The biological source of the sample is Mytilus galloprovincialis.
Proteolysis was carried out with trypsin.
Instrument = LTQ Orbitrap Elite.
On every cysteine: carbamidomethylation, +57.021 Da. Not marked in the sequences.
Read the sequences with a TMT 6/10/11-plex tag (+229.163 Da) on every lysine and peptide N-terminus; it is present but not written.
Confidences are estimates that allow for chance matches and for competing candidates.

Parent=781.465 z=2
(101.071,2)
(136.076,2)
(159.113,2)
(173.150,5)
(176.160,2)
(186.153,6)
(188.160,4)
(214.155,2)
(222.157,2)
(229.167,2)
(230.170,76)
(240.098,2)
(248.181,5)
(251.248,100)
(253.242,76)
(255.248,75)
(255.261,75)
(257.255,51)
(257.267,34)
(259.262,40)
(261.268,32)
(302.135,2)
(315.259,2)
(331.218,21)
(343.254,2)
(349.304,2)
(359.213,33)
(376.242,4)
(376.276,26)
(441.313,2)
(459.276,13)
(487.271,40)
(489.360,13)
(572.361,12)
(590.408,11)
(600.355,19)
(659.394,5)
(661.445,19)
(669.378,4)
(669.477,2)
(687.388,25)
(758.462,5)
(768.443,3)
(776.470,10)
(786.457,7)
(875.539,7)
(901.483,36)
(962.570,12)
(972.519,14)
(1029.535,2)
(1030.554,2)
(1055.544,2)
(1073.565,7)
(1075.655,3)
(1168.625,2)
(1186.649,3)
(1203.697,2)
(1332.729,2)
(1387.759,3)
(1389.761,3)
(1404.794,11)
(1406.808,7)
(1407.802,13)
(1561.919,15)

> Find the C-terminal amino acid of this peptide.
The residue is lysine (K).

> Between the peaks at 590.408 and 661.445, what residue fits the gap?
Here the gap is 71.037, a match for alanine (A) with its residue mass of 71.037.

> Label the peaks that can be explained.
ion	m/z
y1 +K	376.276
y2 +L	489.360
y3 +T	590.408
y4 +A	661.445
y5 +D	776.470
y6 +V	875.539
y7 +S	962.570
y8 +L	1075.655
b1 +E	359.213
b2 +Q	487.271
b3 +L	600.355
b4 +S	687.388
b5 +V	786.457
b6 +D	901.483
b7 +A	972.519
b8 +T	1073.565
b9 +L	1186.649
y5-H2O	758.462
b4-H2O	669.378
b5-H2O	768.443
a1	331.218
a2	459.276
a3	572.361
a4	659.394
prec	1561.919
int SVD	302.135
imm(Q)	101.071
cleaved tag	230.170

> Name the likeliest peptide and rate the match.
EQLSVDATLK
Posterior probability: 99%

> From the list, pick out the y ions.
y1, y2, y3, y4, y5, y6, y7 and y8.

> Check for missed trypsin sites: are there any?
No, none.